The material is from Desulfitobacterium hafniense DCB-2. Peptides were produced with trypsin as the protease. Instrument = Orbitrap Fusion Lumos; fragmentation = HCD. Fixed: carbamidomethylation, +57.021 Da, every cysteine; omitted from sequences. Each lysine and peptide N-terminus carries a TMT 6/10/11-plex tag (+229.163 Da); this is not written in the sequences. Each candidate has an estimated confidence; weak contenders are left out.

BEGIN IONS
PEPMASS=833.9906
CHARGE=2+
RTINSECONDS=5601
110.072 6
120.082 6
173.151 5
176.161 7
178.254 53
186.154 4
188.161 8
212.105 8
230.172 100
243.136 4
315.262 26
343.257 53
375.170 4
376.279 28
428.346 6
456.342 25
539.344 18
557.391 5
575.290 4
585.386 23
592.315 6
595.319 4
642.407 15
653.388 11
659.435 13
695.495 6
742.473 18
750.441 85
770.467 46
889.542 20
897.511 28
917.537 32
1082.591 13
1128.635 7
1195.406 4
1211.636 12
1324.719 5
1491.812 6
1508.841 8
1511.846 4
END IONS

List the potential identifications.
LIEGQFPNYK (0.99)

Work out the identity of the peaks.
120.082 -> F immonium, 212.105 -> int(PN), 230.172 -> tag ion, 243.136 -> int(IE), 315.262 -> a(1)+, 343.257 -> b(1)+, 375.170 -> int(PNY), 376.279 -> y(1)+, 428.346 -> a(2)+, 456.342 -> b(2)+, 539.344 -> y(2)+, 557.391 -> a(3)+, 585.386 -> b(3)+, 642.407 -> b(4)+, 653.388 -> y(3)+, 742.473 -> a(5)+, 750.441 -> y(4)+, 770.467 -> b(5)+, 889.542 -> a(6)+, 897.511 -> y(5)+, 917.537 -> b(6)+, 1082.591 -> y(7)+, 1128.635 -> b(8)+, 1211.636 -> y(8)+, 1324.719 -> y(9)+

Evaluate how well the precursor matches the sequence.
The error is +10.2 ppm, given a calculated m/z of 833.9821.

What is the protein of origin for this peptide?
Beta sliding clamp (Dhaf_0002, B8FXW7), residues 235 to 244.

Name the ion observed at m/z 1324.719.
The peak at m/z 1324.719 belongs to y(9)+, i.e. the last 9 residues (IEGQFPNYK), charge 1+.